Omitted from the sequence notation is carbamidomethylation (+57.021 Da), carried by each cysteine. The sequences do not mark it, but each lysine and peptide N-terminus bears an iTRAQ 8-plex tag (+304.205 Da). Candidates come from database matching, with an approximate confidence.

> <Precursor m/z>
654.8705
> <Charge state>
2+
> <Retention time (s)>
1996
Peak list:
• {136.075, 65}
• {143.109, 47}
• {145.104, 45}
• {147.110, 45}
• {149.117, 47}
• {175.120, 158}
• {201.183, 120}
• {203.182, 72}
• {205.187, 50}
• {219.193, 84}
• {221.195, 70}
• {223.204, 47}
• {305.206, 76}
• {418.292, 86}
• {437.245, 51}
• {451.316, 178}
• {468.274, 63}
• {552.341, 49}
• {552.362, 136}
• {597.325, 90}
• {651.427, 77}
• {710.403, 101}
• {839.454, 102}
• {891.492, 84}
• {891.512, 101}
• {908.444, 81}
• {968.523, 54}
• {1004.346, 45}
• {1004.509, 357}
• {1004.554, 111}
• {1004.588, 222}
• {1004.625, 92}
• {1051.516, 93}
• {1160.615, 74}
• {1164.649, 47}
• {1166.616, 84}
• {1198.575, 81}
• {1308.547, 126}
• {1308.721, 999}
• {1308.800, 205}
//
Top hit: SCIENILR (confidence 65%)
Observed mass: 1307.726 Da
Ions assigned:
175.120  y1
908.444  b5
1004.509  b6-17
1308.721  prec

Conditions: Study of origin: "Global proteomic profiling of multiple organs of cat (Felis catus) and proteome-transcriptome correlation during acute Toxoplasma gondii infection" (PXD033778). Organism(s): Felis catus. The sample: time: 7 days post-infection. Protease used: trypsin. The mass spectrometer was TripleTOF 5600.